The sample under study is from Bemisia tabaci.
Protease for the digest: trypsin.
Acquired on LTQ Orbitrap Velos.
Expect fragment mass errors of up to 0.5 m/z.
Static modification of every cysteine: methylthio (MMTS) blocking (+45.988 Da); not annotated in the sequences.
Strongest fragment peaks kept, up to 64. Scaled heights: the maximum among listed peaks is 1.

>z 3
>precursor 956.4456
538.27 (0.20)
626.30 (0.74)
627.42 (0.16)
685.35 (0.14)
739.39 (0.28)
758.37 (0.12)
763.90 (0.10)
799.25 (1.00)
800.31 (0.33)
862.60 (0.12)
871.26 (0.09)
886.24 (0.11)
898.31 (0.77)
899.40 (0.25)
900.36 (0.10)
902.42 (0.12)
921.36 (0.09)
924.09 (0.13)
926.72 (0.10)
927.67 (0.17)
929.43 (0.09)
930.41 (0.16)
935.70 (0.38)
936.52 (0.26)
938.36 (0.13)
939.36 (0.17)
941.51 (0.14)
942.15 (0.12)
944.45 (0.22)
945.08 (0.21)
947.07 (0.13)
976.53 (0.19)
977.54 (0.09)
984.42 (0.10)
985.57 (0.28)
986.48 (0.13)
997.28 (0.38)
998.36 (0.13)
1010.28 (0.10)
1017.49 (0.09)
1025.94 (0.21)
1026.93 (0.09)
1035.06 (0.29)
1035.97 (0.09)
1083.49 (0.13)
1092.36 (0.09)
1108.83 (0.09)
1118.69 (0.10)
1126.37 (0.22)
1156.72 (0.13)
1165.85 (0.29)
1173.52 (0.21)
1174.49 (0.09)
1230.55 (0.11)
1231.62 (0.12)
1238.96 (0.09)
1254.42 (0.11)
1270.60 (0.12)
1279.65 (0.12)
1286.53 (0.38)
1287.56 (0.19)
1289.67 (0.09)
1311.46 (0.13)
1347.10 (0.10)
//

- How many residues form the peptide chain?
  A total of 24 residues.

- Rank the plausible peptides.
  FYFGDKPIDLDNTSQEVVNM[Oxidation]FTDR
Est. probability: 0.99
Alternatives: none close

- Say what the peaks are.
  538.27  y4
685.35  y5
799.25  y6
898.31  y7
997.28  y8
1126.37  y9
1254.42  y10
758.37  b6
1083.49  b9
1311.46  b11
763.90  b13^2
871.26  b15^2
935.70  b16^2
985.57  b17^2
1035.06  b18^2
1238.96  b21^2
1289.67  b22^2
1347.10  b23^2
800.31  y6 iso1
899.40  y7 iso1
998.36  y8 iso1

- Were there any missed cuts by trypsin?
  No.

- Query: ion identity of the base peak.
  mz=799.25; ion=y6; description=the last 6 residues (NMFTDR), charge 1+

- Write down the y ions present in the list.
  y4, y5, y6, y7, y8, y9 and y10.

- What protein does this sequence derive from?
  Carboxylic ester hydrolase (BEMITA_LOCUS12924, A0A9P0AJY5), residues 406 to 429; it is shared, with other genes numbering 1.